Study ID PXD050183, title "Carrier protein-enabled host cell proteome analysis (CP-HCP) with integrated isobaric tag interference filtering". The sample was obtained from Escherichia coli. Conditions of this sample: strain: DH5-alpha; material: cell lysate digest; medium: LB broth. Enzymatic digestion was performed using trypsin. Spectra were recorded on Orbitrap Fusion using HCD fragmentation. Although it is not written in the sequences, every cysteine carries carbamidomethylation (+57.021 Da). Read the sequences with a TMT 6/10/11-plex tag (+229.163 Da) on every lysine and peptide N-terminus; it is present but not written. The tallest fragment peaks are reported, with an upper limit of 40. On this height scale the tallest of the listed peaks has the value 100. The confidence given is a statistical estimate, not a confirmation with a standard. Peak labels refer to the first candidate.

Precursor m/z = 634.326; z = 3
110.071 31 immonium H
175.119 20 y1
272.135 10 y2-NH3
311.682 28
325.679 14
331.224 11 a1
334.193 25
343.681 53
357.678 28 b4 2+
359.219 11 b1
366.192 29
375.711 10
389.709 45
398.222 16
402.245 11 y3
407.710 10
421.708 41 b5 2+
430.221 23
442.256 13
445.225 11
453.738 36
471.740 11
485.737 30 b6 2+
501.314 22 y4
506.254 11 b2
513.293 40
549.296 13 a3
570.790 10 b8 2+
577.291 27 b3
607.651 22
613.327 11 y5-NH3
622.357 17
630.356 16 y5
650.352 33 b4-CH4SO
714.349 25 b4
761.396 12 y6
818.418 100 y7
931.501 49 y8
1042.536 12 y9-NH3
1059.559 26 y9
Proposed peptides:
1) EM[+15.9949]AHQQIGMEVLNR: firm
Matched intensity: 58%
Cleavages seen: 12 of 13
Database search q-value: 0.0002
Precursor neutral mass: 1899.956 Da
Order taken from the database: L12-N13